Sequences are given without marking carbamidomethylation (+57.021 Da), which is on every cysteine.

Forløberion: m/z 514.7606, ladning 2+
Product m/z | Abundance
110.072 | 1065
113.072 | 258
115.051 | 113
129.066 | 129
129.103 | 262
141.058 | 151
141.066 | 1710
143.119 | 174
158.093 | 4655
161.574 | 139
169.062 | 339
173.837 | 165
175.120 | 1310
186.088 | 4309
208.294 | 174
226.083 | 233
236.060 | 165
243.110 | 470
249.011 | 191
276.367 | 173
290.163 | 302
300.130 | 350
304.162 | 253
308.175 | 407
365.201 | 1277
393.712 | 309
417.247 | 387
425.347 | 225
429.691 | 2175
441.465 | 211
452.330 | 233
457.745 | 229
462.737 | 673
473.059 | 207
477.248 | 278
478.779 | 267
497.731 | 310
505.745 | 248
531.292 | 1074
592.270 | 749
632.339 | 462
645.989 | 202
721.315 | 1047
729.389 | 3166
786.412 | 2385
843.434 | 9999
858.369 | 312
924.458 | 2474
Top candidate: NAGGPTNLER
Confidence: near certain
PTMs: none; Chemical formula: C41H69N15O16; Matched intensity: 68%; Species: Homo sapiens; Observed mass: 1027.507 Da; Residues whose order the peaks leave open: none
Identified fragments:
115.051 → GG internal
129.066 → AG internal
158.093 → a2
169.062 → b2-17
175.120 → y1
186.088 → b2
226.083 → b3-17
243.110 → b3
300.130 → b4
304.162 → y2
365.201 → y6(2+)
393.712 → y7(2+)
417.247 → y3
457.745 → y9(2+)
531.292 → y4
632.339 → y5
729.389 → y6
786.412 → y7
843.434 → y8

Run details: Sample from Homo sapiens. The data were collected using HCD fragmentation.